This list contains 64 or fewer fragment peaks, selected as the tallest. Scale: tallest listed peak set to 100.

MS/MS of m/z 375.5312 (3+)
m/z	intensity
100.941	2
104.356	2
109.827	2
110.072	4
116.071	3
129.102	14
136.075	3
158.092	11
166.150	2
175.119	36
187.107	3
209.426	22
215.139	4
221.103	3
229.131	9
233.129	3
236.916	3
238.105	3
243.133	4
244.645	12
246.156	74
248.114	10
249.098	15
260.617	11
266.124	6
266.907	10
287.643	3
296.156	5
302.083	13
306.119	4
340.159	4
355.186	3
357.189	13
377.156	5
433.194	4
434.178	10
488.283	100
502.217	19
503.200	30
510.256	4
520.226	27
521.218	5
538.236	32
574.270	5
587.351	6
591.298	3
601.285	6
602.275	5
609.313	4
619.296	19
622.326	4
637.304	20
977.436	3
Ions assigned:
175.119 y1 +R
246.156 y2 +A
488.283 y4 +IE
244.645 y4^2
587.351 y5 +V
266.124 b2 +QH
538.236 b6
637.304 b7 +V
158.092 y1-NH3
229.131 y2-NH3
357.189 y3-H2O
248.114 b2-H2O
249.098 b2-NH3
306.119 b3-NH3
377.156 b4-NH3
433.194 b5-H2O
434.178 b5-NH3
520.226 b6-H2O
260.617 b6-H2O^2
619.296 b7-H2O
609.313 a7
187.107 int. SV
215.139 int. IE-CO
243.133 int. IE
110.072 Imm-H
Putative peptide: QHGAGSVIEAR
Reliability: 99%
PTMs: none; Elemental formula: C46H77N17O16; Error: -1.5 ppm; Observed mass: 1123.572 Da; Order taken from the database: Q1-H2, G3-S6, I8-E9

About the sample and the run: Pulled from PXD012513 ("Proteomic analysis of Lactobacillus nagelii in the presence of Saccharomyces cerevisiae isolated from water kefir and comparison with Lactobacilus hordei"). Recorded for this sample: organism: Liquorilactobacillus hordei; strain: TMW 1.1822; material: whole culture cells; treatment: none (single culture); time: 10 hour; medium: water kefir medium. The digestion used trypsin. Recorded with HCD fragmentation (instrument: Q Exactive HF).